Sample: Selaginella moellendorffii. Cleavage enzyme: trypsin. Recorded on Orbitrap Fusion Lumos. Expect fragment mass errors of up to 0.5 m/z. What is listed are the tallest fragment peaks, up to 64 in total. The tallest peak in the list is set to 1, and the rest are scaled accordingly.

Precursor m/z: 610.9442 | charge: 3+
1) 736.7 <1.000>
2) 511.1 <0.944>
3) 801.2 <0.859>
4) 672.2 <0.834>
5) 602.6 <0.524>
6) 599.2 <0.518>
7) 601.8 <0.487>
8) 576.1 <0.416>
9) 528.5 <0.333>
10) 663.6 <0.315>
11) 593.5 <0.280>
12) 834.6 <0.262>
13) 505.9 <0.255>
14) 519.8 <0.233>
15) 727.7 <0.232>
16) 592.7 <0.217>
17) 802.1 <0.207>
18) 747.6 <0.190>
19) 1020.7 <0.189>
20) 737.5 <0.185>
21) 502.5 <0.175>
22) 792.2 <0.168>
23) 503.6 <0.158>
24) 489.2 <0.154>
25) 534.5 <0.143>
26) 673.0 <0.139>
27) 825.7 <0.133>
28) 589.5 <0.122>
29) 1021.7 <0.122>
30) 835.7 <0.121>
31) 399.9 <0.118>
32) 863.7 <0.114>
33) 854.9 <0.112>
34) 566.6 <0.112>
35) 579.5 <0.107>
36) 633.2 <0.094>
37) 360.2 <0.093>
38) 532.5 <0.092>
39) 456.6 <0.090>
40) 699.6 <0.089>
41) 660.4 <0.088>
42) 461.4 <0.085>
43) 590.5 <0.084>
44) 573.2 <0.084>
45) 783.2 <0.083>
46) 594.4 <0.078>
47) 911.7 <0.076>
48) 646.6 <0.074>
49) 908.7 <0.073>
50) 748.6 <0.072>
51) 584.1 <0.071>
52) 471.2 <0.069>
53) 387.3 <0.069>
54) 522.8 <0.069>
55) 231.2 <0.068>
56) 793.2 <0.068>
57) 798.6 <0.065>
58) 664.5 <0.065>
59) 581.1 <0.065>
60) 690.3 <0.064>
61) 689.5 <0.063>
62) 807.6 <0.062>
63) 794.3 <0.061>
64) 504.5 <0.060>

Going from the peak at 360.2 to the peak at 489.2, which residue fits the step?
The residue mass of glutamate (E) is 129.0, which matches the gap of 129.0.

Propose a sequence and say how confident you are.
DDEEQGM(ox)VLVEHANTK
Probability: 99%

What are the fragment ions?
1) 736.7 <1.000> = y13++
2) 511.1 <0.944> = unassigned
3) 801.2 <0.859> = y14++
4) 672.2 <0.834> = y12++
5) 602.6 <0.524> = unassigned
6) 599.2 <0.518> = unassigned
7) 601.8 <0.487> = unassigned
8) 576.1 <0.416> = unassigned
9) 528.5 <0.333> = unassigned
10) 663.6 <0.315> = unassigned
11) 593.5 <0.280> = unassigned
12) 834.6 <0.262> = unassigned
13) 505.9 <0.255> = y9++
14) 519.8 <0.233> = unassigned
15) 727.7 <0.232> = unassigned
16) 592.7 <0.217> = unassigned
17) 802.1 <0.207> = unassigned
18) 747.6 <0.190> = unassigned
19) 1020.7 <0.189> = unassigned
20) 737.5 <0.185> = unassigned
21) 502.5 <0.175> = unassigned
22) 792.2 <0.168> = unassigned
23) 503.6 <0.158> = unassigned
24) 489.2 <0.154> = b4
25) 534.5 <0.143> = y14+++
26) 673.0 <0.139> = unassigned
27) 825.7 <0.133> = unassigned
28) 589.5 <0.122> = unassigned
29) 1021.7 <0.122> = unassigned
30) 835.7 <0.121> = unassigned
31) 399.9 <0.118> = y7++ or y11-H2O+++
32) 863.7 <0.114> = unassigned
33) 854.9 <0.112> = unassigned
34) 566.6 <0.112> = unassigned
35) 579.5 <0.107> = y10++
36) 633.2 <0.094> = unassigned
37) 360.2 <0.093> = b3
38) 532.5 <0.092> = unassigned
39) 456.6 <0.090> = y8++
40) 699.6 <0.089> = y6 or b12++
41) 660.4 <0.088> = unassigned
42) 461.4 <0.085> = unassigned
43) 590.5 <0.084> = unassigned
44) 573.2 <0.084> = unassigned
45) 783.2 <0.083> = unassigned
46) 594.4 <0.078> = unassigned
47) 911.7 <0.076> = unassigned
48) 646.6 <0.074> = unassigned
49) 908.7 <0.073> = unassigned
50) 748.6 <0.072> = unassigned
51) 584.1 <0.071> = unassigned
52) 471.2 <0.069> = b4-H2O
53) 387.3 <0.069> = unassigned
54) 522.8 <0.069> = unassigned
55) 231.2 <0.068> = unassigned
56) 793.2 <0.068> = unassigned
57) 798.6 <0.065> = unassigned
58) 664.5 <0.065> = unassigned
59) 581.1 <0.065> = unassigned
60) 690.3 <0.064> = unassigned
61) 689.5 <0.063> = unassigned
62) 807.6 <0.062> = unassigned
63) 794.3 <0.061> = unassigned
64) 504.5 <0.060> = unassigned

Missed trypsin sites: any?
Missed cleavages: none.

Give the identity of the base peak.
That peak, m/z 736.7, is y13++: the last 13 residues (EQGMVLVEHANTK), charge 2+.

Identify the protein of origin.
Sugar phosphate transporter domain-containing protein (SELMODRAFT_169825, D8RB82), residues 325 to 340.